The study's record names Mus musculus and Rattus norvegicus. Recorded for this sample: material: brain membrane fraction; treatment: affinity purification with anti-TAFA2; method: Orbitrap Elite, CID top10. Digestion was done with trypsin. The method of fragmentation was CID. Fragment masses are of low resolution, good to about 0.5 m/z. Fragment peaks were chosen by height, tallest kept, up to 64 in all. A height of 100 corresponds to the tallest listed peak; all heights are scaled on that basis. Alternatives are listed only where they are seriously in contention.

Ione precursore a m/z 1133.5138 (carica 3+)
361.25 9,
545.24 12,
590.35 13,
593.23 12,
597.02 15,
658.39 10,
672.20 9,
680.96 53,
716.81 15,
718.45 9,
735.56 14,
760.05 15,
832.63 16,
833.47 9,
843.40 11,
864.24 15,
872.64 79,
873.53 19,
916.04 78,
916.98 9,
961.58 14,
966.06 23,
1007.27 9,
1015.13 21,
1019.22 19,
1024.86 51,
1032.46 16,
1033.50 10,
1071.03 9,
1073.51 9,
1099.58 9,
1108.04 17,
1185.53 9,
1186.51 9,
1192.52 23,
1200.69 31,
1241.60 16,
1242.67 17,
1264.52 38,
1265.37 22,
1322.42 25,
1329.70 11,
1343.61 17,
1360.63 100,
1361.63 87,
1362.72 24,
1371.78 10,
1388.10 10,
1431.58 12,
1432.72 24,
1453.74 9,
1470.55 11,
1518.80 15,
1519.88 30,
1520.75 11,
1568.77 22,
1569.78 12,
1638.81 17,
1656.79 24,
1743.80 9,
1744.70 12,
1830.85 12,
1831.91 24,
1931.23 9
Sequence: [Gln->pyro-Glu]-QSEPNSMDKNAGQVVSPQSAPAC[Carbamidomethyl]AENKNDVSR (high)
Mods: cyclisation to pyroglutamate on the N-terminus and carbamidomethylation on C23; Calculated mass: 3397.5263 Da; Precursor error: -2.0 ppm; Intensity explained: 64%; Cleavages seen: 18 of 31; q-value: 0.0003; Stretches of unproven order: Q1-E3, P4-D8, K9-A11, P17-Q18, P21-A22, N28-D29, V30-R32
Identified fragments: 361.25 -> y3+; 590.35 -> y5+; 593.23 -> b11++; 597.02 -> y10++; 680.96 -> y12++; 718.45 -> y6+; 735.56 -> b14++; 760.05 -> y14++; 832.63 -> y7+; 833.47 -> y7+ isotope; 843.40 -> y24+++; 872.64 -> y16++; 916.04 -> y17++; 961.58 -> y8+; 1015.13 -> y19++; 1024.86 -> y29+++; 1032.46 -> y9+; 1033.50 -> y9+ isotope; 1185.53 -> b11+; 1192.52 -> y10+; 1242.67 -> b12+; 1264.52 -> y24++; 1343.61 -> y12-NH3+; 1360.63 -> y12+; 1361.63 -> y12+ isotope; 1431.58 -> y13+; 1518.80 -> y14+; 1519.88 -> b29++; 1568.77 -> b15+; 1569.78 -> b15+ isotope; 1743.80 -> y16+; 1830.85 -> y17+